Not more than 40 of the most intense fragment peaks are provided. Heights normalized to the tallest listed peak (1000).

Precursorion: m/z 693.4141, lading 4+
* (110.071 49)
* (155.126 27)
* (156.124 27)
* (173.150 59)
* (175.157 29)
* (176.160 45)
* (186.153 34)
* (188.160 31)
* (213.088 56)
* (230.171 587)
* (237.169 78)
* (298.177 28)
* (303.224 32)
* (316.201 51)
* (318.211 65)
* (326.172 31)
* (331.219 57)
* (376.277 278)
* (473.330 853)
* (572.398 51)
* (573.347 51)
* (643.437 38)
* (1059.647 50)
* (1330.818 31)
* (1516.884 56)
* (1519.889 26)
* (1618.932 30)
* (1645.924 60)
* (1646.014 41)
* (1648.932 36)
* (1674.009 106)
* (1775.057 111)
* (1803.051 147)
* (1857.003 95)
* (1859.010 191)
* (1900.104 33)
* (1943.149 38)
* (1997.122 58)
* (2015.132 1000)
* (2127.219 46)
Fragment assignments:
y1 +K(+229.16)	376.28
y2 +P	473.33
y2^2	237.17
y3 +V	572.40
y4 +A	643.44
b1 +(+229.16)-T	331.22
b3 +LE	573.35
b5 +K(+229.16)E	1059.65
b9	1674.01
b10 +E	1803.05
b11 +P	1900.10
b12 +D	2015.13
b12-H2O	1997.12
a1	303.22
a9	1646.01
a10	1775.06
internal-PD	213.09
internal-PDI	326.17
intact tag	230.17
Rank 1: (+229.16)-TLEK(+229.16)EAK(+229.16)GEEPDIAVPK(+229.16) [very strong, 99%]
Modified residues: a TMT 6/10/11-plex tag on the N-terminus, a TMT 6/10/11-plex tag on K4, a TMT 6/10/11-plex tag on K7 and a TMT 6/10/11-plex tag on K17 | Chemical formula: C113[13C]16H216N24[15N]4O37 | Monoisotopic mass: 2769.6299 Da | Error: -1.0 ppm | Explained intensity: 78% | Backbone bonds with an ion: 11 of 16 | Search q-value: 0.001 | Protein: Coiled-coil domain-containing protein 137 (CCDC137, Q6PK04) | Residues: 97-113

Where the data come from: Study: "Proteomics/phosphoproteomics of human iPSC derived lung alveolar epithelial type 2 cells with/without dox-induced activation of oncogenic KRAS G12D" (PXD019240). The biological source of the sample is Homo sapiens. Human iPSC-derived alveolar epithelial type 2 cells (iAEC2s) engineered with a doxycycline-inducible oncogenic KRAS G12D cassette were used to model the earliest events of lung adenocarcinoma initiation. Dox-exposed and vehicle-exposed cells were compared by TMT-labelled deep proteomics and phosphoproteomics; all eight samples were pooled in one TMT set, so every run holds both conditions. Recorded for this sample: strain: iPSC line with NKX2-1 GFP and SFTPC tdTomato reporters; material: iPSC-derived alveolar epithelial type 2 cells; genotype: doxycycline-inducible KRAS G12D in AAVS1; extract: whole proteome; tmt mix: doxycycline vs vehicle. Digestion enzyme: trypsin. The peptides were measured on Q Exactive HF-X. Where isotope peaks gave a fragment's charge, it was converted to its singly charged m/z.